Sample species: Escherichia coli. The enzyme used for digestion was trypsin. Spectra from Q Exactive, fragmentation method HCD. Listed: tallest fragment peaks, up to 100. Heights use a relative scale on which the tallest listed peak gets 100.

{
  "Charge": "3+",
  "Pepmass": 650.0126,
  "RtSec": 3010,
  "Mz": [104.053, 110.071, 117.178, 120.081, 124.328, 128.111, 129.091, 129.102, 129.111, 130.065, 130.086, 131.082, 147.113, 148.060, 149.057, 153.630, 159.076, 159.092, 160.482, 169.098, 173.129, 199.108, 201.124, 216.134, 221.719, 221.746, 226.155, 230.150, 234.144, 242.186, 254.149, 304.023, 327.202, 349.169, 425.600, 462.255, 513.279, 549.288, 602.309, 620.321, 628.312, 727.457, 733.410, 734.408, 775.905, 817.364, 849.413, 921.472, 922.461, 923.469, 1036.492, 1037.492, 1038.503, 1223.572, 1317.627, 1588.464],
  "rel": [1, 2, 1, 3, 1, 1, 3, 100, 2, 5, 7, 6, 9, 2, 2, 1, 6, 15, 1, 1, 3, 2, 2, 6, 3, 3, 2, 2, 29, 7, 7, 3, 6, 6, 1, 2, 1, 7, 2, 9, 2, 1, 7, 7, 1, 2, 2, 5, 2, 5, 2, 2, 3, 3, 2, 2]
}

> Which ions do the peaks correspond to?
- y1 +K, 147.113
- y2 +S, 234.144
- y3 +D, 349.169
- y4 +L, 462.255
- y5 +S, 549.288
- y6 +A, 620.321
- y7 +L, 733.410
- y9 +GM, 921.472
- y10 +D, 1036.492
- b2 +AS, 159.076
- y1-H2O, 129.102
- y1-NH3, 130.086
- y2-H2O, 216.134
- y6-H2O, 602.309
- b3-H2O, 254.149
- a2, 131.082
- internal KPT, 327.202
- internal PTKW, 513.279
- internal PTKWD, 628.312
- M immonium, 104.053
- W immonium, 159.092

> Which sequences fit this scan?
ASLKPTKWDGMLASLDSK
How sure: confident, 99%
Competing matches: none